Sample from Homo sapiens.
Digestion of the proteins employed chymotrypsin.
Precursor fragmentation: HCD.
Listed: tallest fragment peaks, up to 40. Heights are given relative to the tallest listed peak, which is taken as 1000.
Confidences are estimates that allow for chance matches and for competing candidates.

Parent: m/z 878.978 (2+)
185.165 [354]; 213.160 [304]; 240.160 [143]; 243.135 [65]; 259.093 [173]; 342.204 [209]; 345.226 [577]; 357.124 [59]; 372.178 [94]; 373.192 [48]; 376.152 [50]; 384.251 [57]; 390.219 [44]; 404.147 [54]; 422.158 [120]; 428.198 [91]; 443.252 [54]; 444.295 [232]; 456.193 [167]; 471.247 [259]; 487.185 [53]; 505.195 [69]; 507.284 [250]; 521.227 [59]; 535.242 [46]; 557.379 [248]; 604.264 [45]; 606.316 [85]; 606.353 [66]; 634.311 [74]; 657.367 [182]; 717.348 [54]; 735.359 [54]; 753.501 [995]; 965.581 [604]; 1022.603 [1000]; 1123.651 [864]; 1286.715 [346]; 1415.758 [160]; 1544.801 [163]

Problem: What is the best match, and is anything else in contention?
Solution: VIEEYTGPDPVLVGRL 99%

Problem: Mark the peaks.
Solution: 345.226 y3 | 444.295 y4 | 557.379 y5 | 753.501 y7 | 965.581 y9 | 1022.603 y10 | 1123.651 y11 | 1286.715 y12 | 1415.758 y13 | 1544.801 y14 | 213.160 b2 | 342.204 b3 | 471.247 b4 | 634.311 b5 | 735.359 b6 | 717.348 b6-H2O | 185.165 a2 | 443.252 a4 | 606.316 a5 | 243.135 internal-IE | 259.093 internal-EE | 372.178 internal-IEE | 404.147 internal-EEY-H2O | 422.158 internal-EEY | 535.242 internal-IEEY

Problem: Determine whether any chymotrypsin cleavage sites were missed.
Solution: 2, namely after Y5 and L12.